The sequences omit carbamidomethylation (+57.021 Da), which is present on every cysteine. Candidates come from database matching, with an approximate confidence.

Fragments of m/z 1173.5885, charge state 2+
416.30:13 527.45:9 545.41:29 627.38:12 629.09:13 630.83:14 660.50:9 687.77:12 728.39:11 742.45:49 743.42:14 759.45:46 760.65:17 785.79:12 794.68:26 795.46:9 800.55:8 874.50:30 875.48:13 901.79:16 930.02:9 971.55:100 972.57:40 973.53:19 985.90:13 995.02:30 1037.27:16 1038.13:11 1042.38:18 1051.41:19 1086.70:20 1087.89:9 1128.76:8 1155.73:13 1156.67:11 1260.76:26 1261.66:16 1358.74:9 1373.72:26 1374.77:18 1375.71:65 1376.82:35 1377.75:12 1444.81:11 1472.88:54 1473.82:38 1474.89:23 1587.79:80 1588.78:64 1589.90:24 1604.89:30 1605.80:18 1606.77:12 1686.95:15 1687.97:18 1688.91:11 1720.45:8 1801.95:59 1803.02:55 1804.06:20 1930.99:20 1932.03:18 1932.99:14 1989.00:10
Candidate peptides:
* PFLLRDGGDCELVDVDEGIVK: very high, 99%
Modified residues: only the fixed ones
Formula: C102H164N26O35S
Mass error: +2.2 ppm
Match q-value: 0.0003
Precursor neutral mass: 2345.162 Da
Stretches of unproven order: P1-L3, L4-R5, G7-D9, C10-E11, G18-K21
Fragment ions: 416.30 is y4, 527.45 is y5-H2O, 545.41 is y5, 627.38 is b5, 630.83 is b11 2+, 660.50 is y6, 742.45 is b6, 743.42 is b6 isotope, 759.45 is y7, 874.50 is y8, 875.48 is y8 isotope, 971.55 is b9, 972.57 is b9 isotope, 995.02 is y18 2+, 1086.70 is y10, 1087.89 is y10 isotope, 1260.76 is b11, 1261.66 is b11 isotope, 1358.74 is y12-NH3, 1373.72 is b12, 1374.77 is b12 isotope, 1375.71 is y12, 1376.82 is y12 isotope, 1444.81 is a13, 1472.88 is b13, 1473.82 is b13 isotope, 1587.79 is b14, 1588.78 is b14 isotope, 1604.89 is y15, 1605.80 is y15 isotope, 1686.95 is b15, 1687.97 is b15 isotope, 1801.95 is b16, 1803.02 is b16 isotope, 1930.99 is b17, 1932.03 is b17 isotope, 1989.00 is y18

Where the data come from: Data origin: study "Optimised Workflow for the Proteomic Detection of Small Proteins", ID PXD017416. Species: Bacillus subtilis subsp. subtilis str. 168. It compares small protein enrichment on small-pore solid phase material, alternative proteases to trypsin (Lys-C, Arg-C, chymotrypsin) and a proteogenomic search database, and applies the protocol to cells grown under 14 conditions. Experimental condition: strain: 168 trp+; material: cells (intracellular proteins); extract: Arg-C digest; method: LTQ Orbitrap Elite, CID. Proteins were subjected to digestion with trypsin. The data were collected using CID fragmentation. MS2 resolution: low (0.5 m/z tolerance).